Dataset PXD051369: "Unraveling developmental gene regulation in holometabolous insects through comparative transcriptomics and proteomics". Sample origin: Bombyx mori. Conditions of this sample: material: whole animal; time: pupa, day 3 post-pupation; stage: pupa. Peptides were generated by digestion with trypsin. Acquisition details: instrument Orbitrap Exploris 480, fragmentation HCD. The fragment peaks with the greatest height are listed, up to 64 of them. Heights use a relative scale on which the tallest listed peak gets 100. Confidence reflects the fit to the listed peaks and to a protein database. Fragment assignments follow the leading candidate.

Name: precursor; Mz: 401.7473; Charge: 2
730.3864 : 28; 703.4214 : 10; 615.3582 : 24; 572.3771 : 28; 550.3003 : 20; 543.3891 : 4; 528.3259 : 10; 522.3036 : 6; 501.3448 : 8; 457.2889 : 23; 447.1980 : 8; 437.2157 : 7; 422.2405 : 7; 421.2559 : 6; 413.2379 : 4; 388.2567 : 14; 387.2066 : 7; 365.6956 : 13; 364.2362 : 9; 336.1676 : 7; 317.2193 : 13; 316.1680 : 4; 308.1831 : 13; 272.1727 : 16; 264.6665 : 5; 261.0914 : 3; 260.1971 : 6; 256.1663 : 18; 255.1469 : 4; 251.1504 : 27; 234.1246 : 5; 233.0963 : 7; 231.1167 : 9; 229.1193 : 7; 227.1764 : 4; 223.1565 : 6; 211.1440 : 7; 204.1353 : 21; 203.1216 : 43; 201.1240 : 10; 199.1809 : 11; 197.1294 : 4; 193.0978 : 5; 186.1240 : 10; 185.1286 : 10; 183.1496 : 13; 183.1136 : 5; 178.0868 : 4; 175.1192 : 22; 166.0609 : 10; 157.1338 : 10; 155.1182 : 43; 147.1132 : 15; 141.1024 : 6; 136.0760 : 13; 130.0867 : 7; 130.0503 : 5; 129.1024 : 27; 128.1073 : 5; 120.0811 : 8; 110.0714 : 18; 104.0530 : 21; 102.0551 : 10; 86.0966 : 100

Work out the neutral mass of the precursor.
That works out to 801.480 Da: (m/z − 1.00728) × 2.

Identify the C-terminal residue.
K (lysine).

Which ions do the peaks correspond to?
147.11 -> y(1)+ +K, 204.14 -> y(2)+ +G, 317.22 -> y(3)+ +L, 388.26 -> y(4)+ +A, 501.34 -> y(5)+ +I, 572.38 -> y(6)+ +A, 703.42 -> y(7)+ +M, 231.12 -> b(2)+ +VM, 129.10 -> y(1)-H2O+, 130.09 -> y(1)-NH3+, 186.12 -> y(2)-H2O+, 203.12 -> a(2)+, 256.17 -> int AIA, 316.17 -> int MAI, 387.21 -> int MAIA, 86.10 -> L/I immonium, 104.05 -> M immonium

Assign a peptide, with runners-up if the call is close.
1) VMAIALGK [0.99]
Probably co-isolated: IHLGEPLLDSAGKPR, 4+, precursor 401.48. Ions: 175.12 -> y(1)+, 251.15 -> b(2)+, 272.17 -> y(2)+, 364.24 -> b(3)+, 421.26 -> b(4)+, 457.29 -> y(4)+, 528.33 -> y(5)+, 550.30 -> b(5)+, 615.36 -> y(6)+, 730.39 -> y(7)+